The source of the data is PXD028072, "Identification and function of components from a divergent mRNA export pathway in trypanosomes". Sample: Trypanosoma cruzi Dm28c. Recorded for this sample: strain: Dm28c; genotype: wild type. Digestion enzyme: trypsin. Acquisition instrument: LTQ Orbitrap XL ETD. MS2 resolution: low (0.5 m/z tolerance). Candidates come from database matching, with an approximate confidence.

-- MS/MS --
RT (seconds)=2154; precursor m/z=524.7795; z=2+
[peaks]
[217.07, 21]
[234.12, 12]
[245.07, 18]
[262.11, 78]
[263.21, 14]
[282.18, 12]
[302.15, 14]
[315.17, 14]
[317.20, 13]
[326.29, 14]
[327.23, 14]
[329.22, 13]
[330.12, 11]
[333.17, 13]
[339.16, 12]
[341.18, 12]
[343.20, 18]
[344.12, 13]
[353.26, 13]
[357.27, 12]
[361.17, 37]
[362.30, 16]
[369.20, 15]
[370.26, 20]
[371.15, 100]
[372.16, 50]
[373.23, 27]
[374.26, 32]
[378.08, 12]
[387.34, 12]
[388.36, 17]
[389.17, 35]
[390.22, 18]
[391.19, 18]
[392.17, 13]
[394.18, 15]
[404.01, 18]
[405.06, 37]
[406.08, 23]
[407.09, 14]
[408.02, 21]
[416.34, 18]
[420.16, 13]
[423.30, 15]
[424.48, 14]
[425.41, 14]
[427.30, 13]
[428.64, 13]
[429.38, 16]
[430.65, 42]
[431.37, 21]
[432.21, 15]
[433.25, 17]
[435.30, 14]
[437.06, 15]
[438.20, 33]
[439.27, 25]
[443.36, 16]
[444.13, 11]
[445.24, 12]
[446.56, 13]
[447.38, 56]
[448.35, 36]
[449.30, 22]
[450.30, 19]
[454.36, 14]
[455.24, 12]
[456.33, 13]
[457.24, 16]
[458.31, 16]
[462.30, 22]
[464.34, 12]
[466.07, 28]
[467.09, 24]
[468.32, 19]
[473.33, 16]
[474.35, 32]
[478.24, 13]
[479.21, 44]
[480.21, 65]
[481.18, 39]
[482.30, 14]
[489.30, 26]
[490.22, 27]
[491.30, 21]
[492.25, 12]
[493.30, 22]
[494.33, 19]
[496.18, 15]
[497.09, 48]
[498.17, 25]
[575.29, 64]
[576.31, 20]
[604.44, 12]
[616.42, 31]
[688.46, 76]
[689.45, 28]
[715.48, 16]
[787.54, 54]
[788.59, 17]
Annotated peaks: a2+ (234.12), b2+ or y2+ (262.11), y3+ or a3+ (333.17), b3-H2O+ (343.20), b3+ (361.17), y4+ (447.38), b4-H2O+ (456.33), b4+ (474.35), y5+ (575.29), y5+ isotope (576.31), y6+ (688.46), y6+ isotope (689.45), y7+ (787.54), y7+ isotope (788.59)
What it could be:
1) FNVLQNASR	confident
Formula: C45H73N15O14 | Monoisotopic mass: 1047.5461 Da | Precursor mass error: -1.6 ppm | Matched intensity: 23% | Cleavages seen: 4 of 8 | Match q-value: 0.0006 | From protein: Mannosyltransferase (TCDM_01114, V5DRF7) | Position in protein: 293-301 | Taxon: Trypanosoma cruzi | Neutral mass: 1047.544 Da